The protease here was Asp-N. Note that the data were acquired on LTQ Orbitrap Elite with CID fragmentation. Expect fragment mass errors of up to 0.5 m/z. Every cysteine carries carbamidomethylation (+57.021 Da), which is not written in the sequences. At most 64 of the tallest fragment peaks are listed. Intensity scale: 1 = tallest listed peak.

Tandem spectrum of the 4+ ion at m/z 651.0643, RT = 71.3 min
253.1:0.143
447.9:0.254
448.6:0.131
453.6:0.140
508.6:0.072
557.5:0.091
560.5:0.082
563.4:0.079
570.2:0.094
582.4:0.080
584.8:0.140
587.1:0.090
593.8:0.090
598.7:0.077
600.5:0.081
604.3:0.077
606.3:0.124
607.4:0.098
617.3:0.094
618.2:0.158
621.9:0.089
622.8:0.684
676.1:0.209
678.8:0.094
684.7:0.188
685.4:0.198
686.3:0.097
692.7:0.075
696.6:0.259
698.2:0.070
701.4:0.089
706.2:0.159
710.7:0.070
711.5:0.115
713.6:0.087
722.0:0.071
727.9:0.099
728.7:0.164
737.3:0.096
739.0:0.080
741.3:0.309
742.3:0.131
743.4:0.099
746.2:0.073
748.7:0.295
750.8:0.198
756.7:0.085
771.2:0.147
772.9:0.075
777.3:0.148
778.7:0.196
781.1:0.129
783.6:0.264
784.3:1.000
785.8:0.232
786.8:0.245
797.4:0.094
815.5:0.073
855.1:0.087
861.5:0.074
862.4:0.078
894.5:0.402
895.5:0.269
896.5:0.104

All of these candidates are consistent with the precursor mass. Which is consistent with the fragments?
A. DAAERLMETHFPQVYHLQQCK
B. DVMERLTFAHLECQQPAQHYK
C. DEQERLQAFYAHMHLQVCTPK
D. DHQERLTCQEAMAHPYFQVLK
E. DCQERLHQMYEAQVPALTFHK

D, that is, DHQERLTCQEAMAHPYFQVLK.

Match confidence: very strong
Labelled peaks:
b2	253.1
b9 2+	584.8
y10 2+ or y5-NH3	617.3
b11 2+	684.7
y17 3+	698.2
y18 3+ or b12-H2O 2+	741.3
b13 2+	785.8
y6	797.4
y14 2+	861.5
b7-H2O	862.4
y7	894.5
y7 13C	895.5